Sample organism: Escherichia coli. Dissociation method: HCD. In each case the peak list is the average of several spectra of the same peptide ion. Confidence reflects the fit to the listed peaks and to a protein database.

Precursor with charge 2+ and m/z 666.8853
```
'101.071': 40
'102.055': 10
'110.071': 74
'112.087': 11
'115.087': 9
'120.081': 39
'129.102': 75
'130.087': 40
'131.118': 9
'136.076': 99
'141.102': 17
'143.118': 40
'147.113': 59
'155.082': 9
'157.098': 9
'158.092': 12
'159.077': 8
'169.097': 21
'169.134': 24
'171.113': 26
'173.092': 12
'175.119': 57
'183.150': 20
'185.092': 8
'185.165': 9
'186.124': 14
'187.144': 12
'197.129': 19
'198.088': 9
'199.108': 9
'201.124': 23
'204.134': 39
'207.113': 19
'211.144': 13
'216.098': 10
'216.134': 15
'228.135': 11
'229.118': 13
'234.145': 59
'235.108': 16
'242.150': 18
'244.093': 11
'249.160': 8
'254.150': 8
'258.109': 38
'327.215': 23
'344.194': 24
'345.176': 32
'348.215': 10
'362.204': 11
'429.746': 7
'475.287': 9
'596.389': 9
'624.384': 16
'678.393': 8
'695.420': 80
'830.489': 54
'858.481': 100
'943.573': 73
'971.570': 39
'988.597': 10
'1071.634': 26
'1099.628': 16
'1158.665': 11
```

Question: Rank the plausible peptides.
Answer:
1. GLRPSLAYLQSK, probability 99%

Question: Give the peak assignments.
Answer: 101.071 is imm(Q), 112.087 is imm(R-NH3), 129.102 is y1-H2O, 130.087 is y1-NH3, 136.076 is imm(Y), 143.118 is a2, 147.113 is y1, 157.098 is int(PS-CO), 171.113 is b2, 185.092 is int(PS), 198.088 is int(QS-H2O), 201.124 is int(SL), 207.113 is int(AY-CO), 216.098 is int(QS), 216.134 is y2-H2O, 234.145 is y2, 235.108 is int(AY), 242.150 is int(LQ), 327.215 is b3, 344.194 is y3-H2O, 345.176 is y3-NH3, 348.215 is b7^2+, 362.204 is y3, 429.746 is b8^2+, 475.287 is y4, 596.389 is a6, 624.384 is b6, 678.393 is b7-NH3, 695.420 is b7, 830.489 is a8, 858.481 is b8, 943.573 is a9, 971.570 is b9, 1071.634 is a10, 1099.628 is b10

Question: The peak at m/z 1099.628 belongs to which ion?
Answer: The m/z 1099.628 peak is b10, meaning the first 10 residues (GLRPSLAYLQ), charge 1+.

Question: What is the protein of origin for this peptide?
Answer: Outer membrane porin C (ompC, P06996), residues 291 to 302.

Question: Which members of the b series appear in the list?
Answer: b2, b3, b6, b7, b8, b9 and b10.

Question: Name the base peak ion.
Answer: The ion b8 gives the peak at m/z 858.481; it corresponds to the first 8 residues (GLRPSLAY), charge 1+.